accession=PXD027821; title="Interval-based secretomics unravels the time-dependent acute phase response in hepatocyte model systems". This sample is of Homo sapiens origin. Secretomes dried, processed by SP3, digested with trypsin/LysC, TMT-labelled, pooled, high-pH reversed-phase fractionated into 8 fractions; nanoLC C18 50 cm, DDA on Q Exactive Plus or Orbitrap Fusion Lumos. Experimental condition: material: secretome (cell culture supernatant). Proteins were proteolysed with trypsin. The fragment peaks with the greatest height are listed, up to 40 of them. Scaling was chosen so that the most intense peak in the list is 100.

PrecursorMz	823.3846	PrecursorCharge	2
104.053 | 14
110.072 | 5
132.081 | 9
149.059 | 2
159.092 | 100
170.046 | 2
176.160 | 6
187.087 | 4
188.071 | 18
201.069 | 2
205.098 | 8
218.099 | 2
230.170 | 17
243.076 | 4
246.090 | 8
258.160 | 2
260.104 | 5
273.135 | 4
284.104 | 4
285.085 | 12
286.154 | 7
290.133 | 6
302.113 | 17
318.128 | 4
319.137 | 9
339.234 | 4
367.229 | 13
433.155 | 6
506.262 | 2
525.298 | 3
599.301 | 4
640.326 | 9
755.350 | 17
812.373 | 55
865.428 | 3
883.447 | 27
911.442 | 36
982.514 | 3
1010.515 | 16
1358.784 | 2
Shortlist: {"[TMT6plex]-HGTDDGVVWMNW": "99%"}
Modified residues: a TMT 6/10/11-plex tag on the N-terminus
Formula: C71[13C]4H105N18[15N]O21S
Calculated monoisotopic mass: 1644.7558 Da
Mass error: -0.7 ppm
Intensity explained: 83%
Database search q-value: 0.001
Protein: Fibrinogen beta chain (FGB, P02675)
Species: Homo sapiens
Observed mass: 1644.755 Da
Cleavage: one end was not made by the enzyme
Interpreted peaks:
104.053	immonium M
110.072	immonium H
159.092	immonium W
187.087	y1-H2O
205.098	y1
230.170	intact tag
246.090	int(MN)
258.160	int(VW-CO)
286.154	int(VW)
290.133	int(WM-CO)
302.113	y2-NH3
318.128	int(WM)
319.137	y2
339.234	a1
367.229	b1
433.155	y3-NH3
525.298	b3
640.326	b4
755.350	b5
812.373	b6
883.447	a7
911.442	b7
982.514	a8
1010.515	b8